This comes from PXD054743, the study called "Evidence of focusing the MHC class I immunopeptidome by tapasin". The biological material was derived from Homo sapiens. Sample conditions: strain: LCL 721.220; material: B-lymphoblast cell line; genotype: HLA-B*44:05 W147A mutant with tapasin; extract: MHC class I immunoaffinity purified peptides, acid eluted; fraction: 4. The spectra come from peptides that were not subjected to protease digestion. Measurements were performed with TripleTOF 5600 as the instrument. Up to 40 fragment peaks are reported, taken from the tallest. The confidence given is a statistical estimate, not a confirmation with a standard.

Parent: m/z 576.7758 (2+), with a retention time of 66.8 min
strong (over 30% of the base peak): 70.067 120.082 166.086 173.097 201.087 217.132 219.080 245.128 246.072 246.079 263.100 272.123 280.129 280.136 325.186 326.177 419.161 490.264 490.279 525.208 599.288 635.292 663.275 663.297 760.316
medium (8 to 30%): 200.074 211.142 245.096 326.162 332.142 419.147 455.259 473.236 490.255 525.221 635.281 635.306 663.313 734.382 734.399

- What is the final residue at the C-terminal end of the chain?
  F, that is, phenylalanine.

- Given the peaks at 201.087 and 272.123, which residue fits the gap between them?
  Subtraction gives 71.036, which matches the residue mass of alanine (A) (71.037).

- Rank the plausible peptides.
  AEAM[Oxidation]PFPLNF, probability 0.99

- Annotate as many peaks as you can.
  70.067 imm(P); 120.082 imm(F); 166.086 y1; 201.087 b2; 211.142 PL internal; 217.132 PF-CO internal; 219.080 AM[Oxidation] internal; 245.096 M[Oxidation]P internal; 245.128 PF internal; 263.100 y2-NH3; 272.123 b3; 280.129 y2; 325.186 PLN internal; 419.161 b4; 455.259 PFPL internal; 473.236 y4-NH3; 490.264 y4; 599.288 b6-CH4SO; 635.281 a6; 663.275 b6; 734.382 y6; 760.316 b7

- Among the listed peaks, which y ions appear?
  y1, y2, y4 and y6.

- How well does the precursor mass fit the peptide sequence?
  Error +4.3 ppm vs. calculated m/z 576.7733.

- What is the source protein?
  Metaxin-1 (MTX1, Q13505), residues 277 to 286.

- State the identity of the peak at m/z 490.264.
  Ion: y4. m/z: 490.264. Corresponds to the last 4 residues (PLNF), charge 1+.